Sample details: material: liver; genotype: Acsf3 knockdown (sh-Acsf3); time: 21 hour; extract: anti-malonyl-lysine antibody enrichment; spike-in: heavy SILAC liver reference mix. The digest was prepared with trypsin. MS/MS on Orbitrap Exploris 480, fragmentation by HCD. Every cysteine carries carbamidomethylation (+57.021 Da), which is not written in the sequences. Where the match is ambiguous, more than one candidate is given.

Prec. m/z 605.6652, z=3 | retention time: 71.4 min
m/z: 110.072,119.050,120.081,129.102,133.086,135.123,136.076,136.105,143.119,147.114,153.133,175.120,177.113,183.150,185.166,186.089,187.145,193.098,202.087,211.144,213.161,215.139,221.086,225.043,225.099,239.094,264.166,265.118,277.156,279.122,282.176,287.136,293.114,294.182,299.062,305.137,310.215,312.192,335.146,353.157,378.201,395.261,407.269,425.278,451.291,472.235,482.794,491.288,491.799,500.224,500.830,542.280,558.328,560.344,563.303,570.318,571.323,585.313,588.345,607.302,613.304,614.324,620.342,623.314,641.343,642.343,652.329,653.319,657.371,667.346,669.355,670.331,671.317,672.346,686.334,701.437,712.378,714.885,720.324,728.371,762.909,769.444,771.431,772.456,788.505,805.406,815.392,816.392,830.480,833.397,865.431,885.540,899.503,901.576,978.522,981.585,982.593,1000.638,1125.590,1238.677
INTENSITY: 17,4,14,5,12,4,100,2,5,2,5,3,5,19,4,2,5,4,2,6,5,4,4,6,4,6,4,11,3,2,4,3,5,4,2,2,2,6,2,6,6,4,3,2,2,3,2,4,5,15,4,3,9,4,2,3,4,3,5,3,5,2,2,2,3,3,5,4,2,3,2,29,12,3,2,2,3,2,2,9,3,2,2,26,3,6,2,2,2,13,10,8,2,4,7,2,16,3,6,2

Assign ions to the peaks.
153.13 → y1
282.18 → y2
395.26 → y3
558.33 → y4
772.46 → y6
885.54 → y7
982.59 → y8
491.80 → y8(2+)
225.10 → b2
353.16 → b3
500.22 → b4
613.30 → b5
670.33 → b6
833.40 → b7
135.12 → y1-H2O
136.11 → y1-NH3
264.17 → y2-H2O
482.79 → y8-H2O(2+)
335.15 → b3-H2O
815.39 → b7-H2O
585.31 → a5
805.41 → a7
183.15 → int(PI-CO)
187.15 → int(IT-CO)
211.14 → int(PI)
215.14 → int(IT)
277.16 → int(LY)
294.18 → int(PIT-H2O)
312.19 → int(PIT)
378.20 → int(TLY)
425.28 → int(PITL)
491.29 → int(ITLY)
110.07 → imm. H
120.08 → imm. F
136.08 → imm. Y

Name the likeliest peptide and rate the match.
HSQFIGYPITLYLEK(+6)
Match confidence: secure, 99%
Also possible: none close

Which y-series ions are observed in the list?
y1, y2, y3, y4, y6, y7 and y8.

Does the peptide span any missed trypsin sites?
Count: 0.